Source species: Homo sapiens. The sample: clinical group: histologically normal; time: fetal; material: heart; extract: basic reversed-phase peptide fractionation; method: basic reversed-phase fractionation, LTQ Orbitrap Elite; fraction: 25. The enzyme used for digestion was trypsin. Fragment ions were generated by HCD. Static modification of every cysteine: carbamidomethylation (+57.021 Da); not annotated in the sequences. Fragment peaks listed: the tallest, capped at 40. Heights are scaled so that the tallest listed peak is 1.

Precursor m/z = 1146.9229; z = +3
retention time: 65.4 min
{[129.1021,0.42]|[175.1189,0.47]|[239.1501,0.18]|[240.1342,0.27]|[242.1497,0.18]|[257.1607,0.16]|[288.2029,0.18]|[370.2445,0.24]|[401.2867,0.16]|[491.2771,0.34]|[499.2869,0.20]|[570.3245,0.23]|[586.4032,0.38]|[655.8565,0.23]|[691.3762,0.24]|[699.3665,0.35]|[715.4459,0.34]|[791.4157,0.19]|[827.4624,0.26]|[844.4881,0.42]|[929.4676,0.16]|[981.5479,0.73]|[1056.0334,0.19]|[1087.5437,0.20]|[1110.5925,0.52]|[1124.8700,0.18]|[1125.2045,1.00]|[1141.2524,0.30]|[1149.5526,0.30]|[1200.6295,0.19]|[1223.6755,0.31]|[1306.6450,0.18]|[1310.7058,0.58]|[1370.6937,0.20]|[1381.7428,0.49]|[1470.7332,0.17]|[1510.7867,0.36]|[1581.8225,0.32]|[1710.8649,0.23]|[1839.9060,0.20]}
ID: KQLEAEKMELQSALEEAEASLEHEEGKILR
ID confidence: 99%
Formula: C146H244N40O53S
Matched intensity: 85%
Protein match: Myosin-7 (MYH7, P12883)
Organism: Homo sapiens
Measured neutral mass: 3437.747 Da
Marked peaks: {"y8": 981.55, "y11": 1310.71, "y9": 1110.59, "y12": 1381.74, "y1": 175.12, "y7": 844.49, "y5": 586.40, "y13": 1510.79, "b6": 699.37, "y8++": 491.28, "y6": 715.45, "y14": 1581.82, "y10": 1223.68, "prec-NH3+++": 1141.25, "b2-NH3": 240.13, "b7": 827.46, "b3": 370.24, "y12++": 691.38, "y11++": 655.86, "b5": 570.32, "y15": 1710.86, "b4": 499.29, "b9": 1087.54, "y24++": 1370.69, "y16": 1839.91, "y14++": 791.42, "y19++": 1056.03, "b10": 1200.63, "y2": 288.20, "b2-H2O": 239.15, "int. QL": 242.15, "y23++": 1306.65, "y26++": 1470.73, "b2": 257.16, "y3": 401.29, "b16++": 929.47}